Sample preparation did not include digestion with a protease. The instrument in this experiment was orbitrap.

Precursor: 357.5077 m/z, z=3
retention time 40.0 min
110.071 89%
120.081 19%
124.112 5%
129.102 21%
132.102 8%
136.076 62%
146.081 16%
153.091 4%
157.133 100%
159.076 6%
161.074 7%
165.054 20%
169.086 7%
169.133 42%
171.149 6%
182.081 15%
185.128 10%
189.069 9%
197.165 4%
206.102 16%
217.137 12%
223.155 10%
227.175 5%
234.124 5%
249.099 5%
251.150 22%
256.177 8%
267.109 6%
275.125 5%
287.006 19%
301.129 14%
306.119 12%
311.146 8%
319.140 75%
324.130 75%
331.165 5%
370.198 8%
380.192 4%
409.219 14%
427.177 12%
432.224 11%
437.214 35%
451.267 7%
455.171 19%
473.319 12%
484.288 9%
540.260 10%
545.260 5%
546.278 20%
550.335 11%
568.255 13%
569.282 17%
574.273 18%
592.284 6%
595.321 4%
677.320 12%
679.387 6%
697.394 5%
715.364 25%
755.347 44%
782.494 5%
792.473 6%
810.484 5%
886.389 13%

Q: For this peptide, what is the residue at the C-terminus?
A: Y, tyrosine.

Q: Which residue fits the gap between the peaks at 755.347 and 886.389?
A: The peaks are 131.042 apart, matching methionine (M) with residue mass 131.040.

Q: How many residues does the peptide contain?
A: 9 residues long.

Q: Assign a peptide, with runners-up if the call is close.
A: ALMGEHIHY [0.99]

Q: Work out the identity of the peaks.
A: immonium H 110.071, immonium Y 136.076, a2 157.133, internal MG-CO 161.074, y1 182.081, b2 185.128, internal MG 189.069, internal HI-CO 223.155, internal EH-H2O 249.099, internal HI 251.150, internal EH 267.109, y2-H2O 301.129, internal GEH-H2O 306.119, b6-H2O(2+) 311.146, y2 319.140, internal GEH 324.130, internal EHI 380.192, y3 432.224, internal GEHI 437.214, internal MGEH 455.171, y4 569.282, y6 755.347, y7 886.389

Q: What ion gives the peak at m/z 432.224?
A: The ion y3 gives the peak at m/z 432.224; it corresponds to the last 3 residues (IHY), charge 1+.

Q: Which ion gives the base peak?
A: The peak at m/z 157.133 belongs to a2, i.e. the first 2 residues (AL), charge 1+, minus CO.

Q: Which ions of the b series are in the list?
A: b2.

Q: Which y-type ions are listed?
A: y1, y2, y3, y4, y6 and y7.